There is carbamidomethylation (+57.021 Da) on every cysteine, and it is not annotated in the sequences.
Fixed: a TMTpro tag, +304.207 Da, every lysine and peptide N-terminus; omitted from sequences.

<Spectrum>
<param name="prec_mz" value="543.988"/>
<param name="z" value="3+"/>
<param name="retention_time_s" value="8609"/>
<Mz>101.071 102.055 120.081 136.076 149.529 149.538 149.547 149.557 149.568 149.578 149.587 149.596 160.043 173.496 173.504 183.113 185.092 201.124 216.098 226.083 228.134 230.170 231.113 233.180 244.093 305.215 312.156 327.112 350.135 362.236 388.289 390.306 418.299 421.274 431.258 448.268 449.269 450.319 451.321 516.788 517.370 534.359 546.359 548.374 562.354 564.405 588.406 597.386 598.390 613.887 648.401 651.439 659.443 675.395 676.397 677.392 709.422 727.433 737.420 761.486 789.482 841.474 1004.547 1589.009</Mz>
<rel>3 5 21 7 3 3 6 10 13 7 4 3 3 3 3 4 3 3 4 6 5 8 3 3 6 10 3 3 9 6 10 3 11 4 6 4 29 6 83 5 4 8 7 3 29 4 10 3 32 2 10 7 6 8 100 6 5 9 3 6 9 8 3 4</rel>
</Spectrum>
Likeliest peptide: GSLNINEFK
Match confidence: 99%
Alternative assignments: nothing close
Mods: only the fixed ones
Theoretical neutral mass: 1628.9383 Da
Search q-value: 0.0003
Assigned peaks:
676.397 b4
451.321 y1
598.390 y2
562.354 b3
449.269 b2
120.081 immonium F
305.215 intact tag
648.401 a4
789.482 b5
727.433 y3
841.474 y4
534.359 a3
244.093 NE internal
226.083 NE-H2O internal
362.236 b1
761.486 a5
431.258 b2-H2O
709.422 y3-H2O
228.134 LN internal
102.055 immonium E
183.113 SL-H2O internal
421.274 a2
216.098 NE-CO internal
201.124 SL internal

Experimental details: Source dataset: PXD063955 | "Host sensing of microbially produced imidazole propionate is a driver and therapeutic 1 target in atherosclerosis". Organism of origin: Mus musculus. Protease for the digest: trypsin. The spectra come from Orbitrap Fusion, and fragmentation was by HCD.